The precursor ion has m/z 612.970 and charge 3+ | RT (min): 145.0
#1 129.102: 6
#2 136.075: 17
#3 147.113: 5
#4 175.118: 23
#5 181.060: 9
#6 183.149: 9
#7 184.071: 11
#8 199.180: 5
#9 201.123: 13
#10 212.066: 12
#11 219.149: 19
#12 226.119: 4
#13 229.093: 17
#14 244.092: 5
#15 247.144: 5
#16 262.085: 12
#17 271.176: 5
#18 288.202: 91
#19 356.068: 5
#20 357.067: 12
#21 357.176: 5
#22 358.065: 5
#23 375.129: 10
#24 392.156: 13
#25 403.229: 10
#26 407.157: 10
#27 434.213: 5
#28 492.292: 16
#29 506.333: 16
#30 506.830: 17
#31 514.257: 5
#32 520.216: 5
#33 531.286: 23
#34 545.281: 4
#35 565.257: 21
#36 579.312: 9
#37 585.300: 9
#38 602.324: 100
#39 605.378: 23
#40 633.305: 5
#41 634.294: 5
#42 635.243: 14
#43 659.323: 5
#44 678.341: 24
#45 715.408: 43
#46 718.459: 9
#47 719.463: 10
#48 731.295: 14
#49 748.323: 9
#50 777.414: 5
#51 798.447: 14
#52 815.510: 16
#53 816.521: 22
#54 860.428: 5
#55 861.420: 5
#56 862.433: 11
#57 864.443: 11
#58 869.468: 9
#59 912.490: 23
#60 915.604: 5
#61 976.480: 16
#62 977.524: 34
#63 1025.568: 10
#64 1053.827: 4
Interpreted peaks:
- y1 +R, 175.12
- y2 +I, 288.20
- y3 +D, 403.23
- y4 +Q, 531.29
- y5 +A, 602.32
- y6 +I, 715.41
- y8 +NM(ox), 976.48
- b2 +NN, 229.09
- b3 +Y, 392.16
- b4 +Q, 520.22
- b5 +D, 635.24
- b6 +I, 748.32
- y2-NH3, 271.18
- y4-NH3, 514.26
- y5-NH3, 585.30
- y7-CH4SO, 798.45
- y8-CH4SO, 912.49
- y9-CH4SO, 1025.57
- b2-NH3, 212.07
- b3-NH3, 375.13
- b6-NH3, 731.30
- internal QD, 244.09
- internal NM(ox), 262.09
- internal QDI, 357.18
- internal YQD, 407.16
- imm(Y), 136.08
Plausible peptides:
* NNYQDIINM(ox)IAQDIR, probability 0.99
Mods: oxidation on M9
Theoretical neutral mass: 1835.8836 Da
Intensity explained: 56%
Bonds covered: 12 of 14
Source protein: Ras GTPase-activating-like protein IQGAP1,Ras GTPase-activating-like protein IQGAP3,Ras GTPase-activating-like protein IQGAP2 (MEDL_30399, A0A8S3S8P5)
Organism: Mytilus edulis

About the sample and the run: Organism of origin: Mytilus edulis. Conditions of this sample: material: digestive gland mitochondria; extract: phosphoprotein enrichment; treatment: hypoxia-reoxygenation (10 min anoxia, 15 min reoxygenation). Digestion: trypsin. The spectra were recorded on Q Exactive.